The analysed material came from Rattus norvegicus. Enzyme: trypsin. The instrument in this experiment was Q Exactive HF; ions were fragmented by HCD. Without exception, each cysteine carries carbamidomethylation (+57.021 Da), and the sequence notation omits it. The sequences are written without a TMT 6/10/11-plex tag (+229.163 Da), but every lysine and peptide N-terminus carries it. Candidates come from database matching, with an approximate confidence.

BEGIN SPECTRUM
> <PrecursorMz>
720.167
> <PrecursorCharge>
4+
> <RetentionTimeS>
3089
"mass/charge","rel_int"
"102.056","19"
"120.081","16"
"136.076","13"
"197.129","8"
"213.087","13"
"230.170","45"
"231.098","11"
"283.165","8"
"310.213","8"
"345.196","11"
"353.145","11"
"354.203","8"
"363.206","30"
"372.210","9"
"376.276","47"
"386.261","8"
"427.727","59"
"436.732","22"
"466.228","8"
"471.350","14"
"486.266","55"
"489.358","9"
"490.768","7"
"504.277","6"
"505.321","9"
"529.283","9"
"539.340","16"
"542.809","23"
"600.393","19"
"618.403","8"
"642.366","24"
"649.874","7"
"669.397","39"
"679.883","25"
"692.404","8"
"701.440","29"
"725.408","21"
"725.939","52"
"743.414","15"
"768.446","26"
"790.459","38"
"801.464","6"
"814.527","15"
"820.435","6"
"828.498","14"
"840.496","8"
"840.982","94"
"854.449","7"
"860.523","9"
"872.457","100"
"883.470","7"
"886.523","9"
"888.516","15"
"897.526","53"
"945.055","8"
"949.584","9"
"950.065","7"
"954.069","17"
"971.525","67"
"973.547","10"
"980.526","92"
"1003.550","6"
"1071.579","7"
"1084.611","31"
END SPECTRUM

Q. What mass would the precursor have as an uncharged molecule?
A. The calculation (m/z − 1.00728) × 4 returns 2876.639 Da.

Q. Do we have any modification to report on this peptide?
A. No modifications to list.

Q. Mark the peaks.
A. Imm-E (102.056), Imm-Y (136.076), int. PD (213.087), whole tag (230.170), int. TE (231.098), b1 (345.196), y1 (376.276), int. LK (471.350), y6 2+ (490.768), b3 (529.283), y2 (539.340), int. ELK (600.393), b4 (642.366), y7 2+ (669.397), int. TELK (701.440), b5-H2O (725.408), y8 2+ (725.939), b5 (743.414), y4 (768.446), y9 2+ (790.459), y10 2+ (840.982), b6-H2O (854.449), b6 (872.457), y5 (883.470), y11-H2O 2+ (888.516), y11 2+ (897.526), y12-H2O 2+ (945.055), y12 2+ (954.069), b7 (971.525), y6 (980.526), b8 (1084.611)

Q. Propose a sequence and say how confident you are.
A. DPSLTEVLLTELKPDTQYK
Estimated confidence: 0.99
Close rivals: n/a

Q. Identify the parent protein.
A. protein-tyrosine-phosphatase (Ptprj, A0A0G2JXZ9), residues 341 to 359; number of other genes with the same peptide: 1.

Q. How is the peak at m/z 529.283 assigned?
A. The peak at m/z 529.283 comes from b3, that is, the first 3 residues (DPS), charge 1+.

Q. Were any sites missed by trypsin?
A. No missed sites.